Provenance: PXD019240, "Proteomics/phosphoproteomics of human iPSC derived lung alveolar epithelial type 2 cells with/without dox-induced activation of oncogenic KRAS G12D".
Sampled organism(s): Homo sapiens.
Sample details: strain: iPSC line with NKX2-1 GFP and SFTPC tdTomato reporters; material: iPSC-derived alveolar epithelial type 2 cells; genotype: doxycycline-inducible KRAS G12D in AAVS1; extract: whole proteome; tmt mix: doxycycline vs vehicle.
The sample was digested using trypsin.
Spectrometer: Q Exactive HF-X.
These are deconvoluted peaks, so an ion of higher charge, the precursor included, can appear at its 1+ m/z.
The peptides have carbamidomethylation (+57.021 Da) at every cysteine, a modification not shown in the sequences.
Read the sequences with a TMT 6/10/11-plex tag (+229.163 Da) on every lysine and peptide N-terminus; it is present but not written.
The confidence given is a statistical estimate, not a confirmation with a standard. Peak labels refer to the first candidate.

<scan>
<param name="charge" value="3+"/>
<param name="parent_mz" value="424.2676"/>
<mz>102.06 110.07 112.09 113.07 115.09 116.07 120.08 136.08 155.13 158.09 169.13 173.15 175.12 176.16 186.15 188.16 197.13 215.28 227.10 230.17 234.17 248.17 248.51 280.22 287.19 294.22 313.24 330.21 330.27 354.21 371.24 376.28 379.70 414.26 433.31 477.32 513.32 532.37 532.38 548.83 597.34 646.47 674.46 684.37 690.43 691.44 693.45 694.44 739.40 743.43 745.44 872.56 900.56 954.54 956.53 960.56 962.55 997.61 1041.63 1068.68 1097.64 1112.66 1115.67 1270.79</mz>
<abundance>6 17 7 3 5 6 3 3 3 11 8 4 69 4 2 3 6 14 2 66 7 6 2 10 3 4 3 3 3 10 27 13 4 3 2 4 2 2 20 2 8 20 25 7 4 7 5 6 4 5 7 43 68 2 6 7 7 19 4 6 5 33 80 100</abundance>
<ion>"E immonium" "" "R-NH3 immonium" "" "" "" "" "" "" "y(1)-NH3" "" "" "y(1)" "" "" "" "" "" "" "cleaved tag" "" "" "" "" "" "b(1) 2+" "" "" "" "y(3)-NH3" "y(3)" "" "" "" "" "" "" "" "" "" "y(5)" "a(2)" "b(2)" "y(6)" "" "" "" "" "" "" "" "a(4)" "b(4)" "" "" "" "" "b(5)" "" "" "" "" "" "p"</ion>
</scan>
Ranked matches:
1. KSPEPVR (prob. 0.98)
Modified residues: only the fixed ones | Chemical formula: C51[13C]8H101N13[15N]2O15 | Precursor error: -0.1 ppm | Backbone bonds with an ion: 5 of 6 | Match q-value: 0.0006 | Source protein: CCN family member 1 (CCN1, O00622) | Location: 291-297 | Taxon: Homo sapiens | Order not shown by the fragments: P3-E4